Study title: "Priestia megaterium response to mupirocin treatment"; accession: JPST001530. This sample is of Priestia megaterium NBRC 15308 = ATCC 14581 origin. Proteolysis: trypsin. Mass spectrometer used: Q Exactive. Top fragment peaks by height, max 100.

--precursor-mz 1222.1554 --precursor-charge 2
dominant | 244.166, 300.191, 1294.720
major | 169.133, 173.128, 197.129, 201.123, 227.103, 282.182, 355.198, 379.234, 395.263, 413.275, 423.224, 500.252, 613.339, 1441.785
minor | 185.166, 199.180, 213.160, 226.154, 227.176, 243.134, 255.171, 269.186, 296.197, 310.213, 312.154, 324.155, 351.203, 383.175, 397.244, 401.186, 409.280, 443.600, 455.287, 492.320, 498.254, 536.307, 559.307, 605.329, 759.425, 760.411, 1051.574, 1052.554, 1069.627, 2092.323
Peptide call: SLVILESMEFPEPVISLSVEPK (strong, 90%)
PTMs: none
Theoretical neutral mass: 2442.2968 Da
Mass error: -0.2 ppm
Matched intensity: 72%
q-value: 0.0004
Source protein: Elongation factor G (fusA, A0A0B6ALB8)
Position in protein: 393-414
Observed mass: 2442.296 Da
Stretches of unproven order: S1-L2, L5-E9, P11-I15, S16-L17, S18-E20, P21-K22
Peak assignments: {"int(PV-CO)": 169.13, "a2+": 173.13, "int(LV-CO)": 185.17, "int(PV)": 197.13, "int(IL-CO)": 199.18, "b2+": 201.12, "int(LV)": 213.16, "y2-H2O+": 226.15, "int(PE)": 227.10, "int(IL)": 227.18, "int(LE)": 243.13, "y2+": 244.17, "b3-H2O+": 282.18, "b3+": 300.19, "int(PVI)": 310.21, "int(PEP)": 324.16, "y3-H2O+": 355.20, "b4-H2O+": 395.26, "int(PVIS)": 397.24, "b4+": 413.28, "int(PEPV)": 423.22, "int(VILE)": 455.29, "int(PEPVI)": 536.31, "y5+": 559.31, "y7+": 759.43, "y12+": 1294.72, "y13+": 1441.79}